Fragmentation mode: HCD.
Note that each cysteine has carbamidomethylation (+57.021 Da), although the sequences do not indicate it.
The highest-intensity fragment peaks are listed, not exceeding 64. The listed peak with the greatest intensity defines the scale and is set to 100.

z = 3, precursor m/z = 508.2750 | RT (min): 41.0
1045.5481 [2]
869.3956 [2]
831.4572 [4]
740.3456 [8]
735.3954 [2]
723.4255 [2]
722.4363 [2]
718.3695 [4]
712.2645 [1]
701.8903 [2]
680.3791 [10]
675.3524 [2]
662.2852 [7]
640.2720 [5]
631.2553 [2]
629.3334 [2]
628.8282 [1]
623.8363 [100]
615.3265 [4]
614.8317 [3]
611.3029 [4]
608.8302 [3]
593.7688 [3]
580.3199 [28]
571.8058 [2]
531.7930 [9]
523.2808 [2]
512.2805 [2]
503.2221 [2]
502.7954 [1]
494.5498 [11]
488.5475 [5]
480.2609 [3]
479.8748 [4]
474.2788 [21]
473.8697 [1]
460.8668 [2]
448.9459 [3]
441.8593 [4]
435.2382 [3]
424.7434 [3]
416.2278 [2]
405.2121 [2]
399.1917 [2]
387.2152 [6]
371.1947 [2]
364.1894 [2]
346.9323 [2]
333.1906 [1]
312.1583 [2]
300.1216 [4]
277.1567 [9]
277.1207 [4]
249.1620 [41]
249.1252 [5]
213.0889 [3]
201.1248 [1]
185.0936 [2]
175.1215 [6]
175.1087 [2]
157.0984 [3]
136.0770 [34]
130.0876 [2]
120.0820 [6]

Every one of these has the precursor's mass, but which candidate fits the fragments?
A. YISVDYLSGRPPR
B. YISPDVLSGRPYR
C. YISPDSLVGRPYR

B; YISPDVLSGRPYR.

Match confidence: 99%
Matched peaks: 175.12 y1 | 435.24 y3 | 735.40 y6 | 424.74 y7 2+ | 474.28 y8 2+ | 531.79 y9 2+ | 580.32 y10 2+ | 387.22 y10 3+ | 623.84 y11 2+ | 680.38 y12 2+ | 277.16 b2 | 364.19 b3 | 718.37 y6-NH3 | 831.46 y7-NH3 | 416.23 y7-NH3 2+ | 1045.55 y9-NH3 | 523.28 y9-NH3 2+ | 571.81 y10-NH3 2+ | 614.83 y11-H2O 2+ | 615.33 y11-NH3 2+ | 249.16 a2 | 157.10 int SP-CO | 185.09 int SP | 201.12 int IS | 213.09 int PD | 300.12 int SPD | 312.16 int PDV | 399.19 int SPDV | 136.08 Y immonium